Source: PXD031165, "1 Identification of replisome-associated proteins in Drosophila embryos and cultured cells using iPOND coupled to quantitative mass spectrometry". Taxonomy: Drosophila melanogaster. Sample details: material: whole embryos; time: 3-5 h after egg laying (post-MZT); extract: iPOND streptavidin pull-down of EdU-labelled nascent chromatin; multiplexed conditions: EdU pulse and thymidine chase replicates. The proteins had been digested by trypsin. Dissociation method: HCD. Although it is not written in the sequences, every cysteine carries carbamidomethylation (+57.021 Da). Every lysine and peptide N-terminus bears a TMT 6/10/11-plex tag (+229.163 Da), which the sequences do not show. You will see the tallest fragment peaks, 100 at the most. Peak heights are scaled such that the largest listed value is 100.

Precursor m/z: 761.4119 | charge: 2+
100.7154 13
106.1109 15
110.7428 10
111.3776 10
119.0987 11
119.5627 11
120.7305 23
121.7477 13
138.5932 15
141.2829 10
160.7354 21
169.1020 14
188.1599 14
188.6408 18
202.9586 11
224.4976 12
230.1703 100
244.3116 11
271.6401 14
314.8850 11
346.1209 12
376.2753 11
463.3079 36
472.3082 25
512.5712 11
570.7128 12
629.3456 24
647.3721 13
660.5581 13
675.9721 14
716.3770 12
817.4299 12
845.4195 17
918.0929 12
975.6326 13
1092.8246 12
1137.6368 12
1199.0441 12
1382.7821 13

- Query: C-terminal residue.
  That is lysine (K).

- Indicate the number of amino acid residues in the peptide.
  11 residues.

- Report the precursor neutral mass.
  The m/z less the proton mass (1.00728), all multiplied by 2, is 1520.809 Da.

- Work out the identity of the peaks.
  376.2753 y1; 463.3079 y2; 629.3456 b5; 716.3770 b6; 845.4195 b7; 817.4299 a7; 230.1703 cleaved tag

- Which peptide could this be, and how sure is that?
  GGGVESEVDSK
Reliability: confident, 99%

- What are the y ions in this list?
  y1 and y2.

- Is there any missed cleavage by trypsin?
  No missed sites.

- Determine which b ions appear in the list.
  b5, b6 and b7.

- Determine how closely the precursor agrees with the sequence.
  The expected m/z is 761.4117, making the error +0.3 ppm.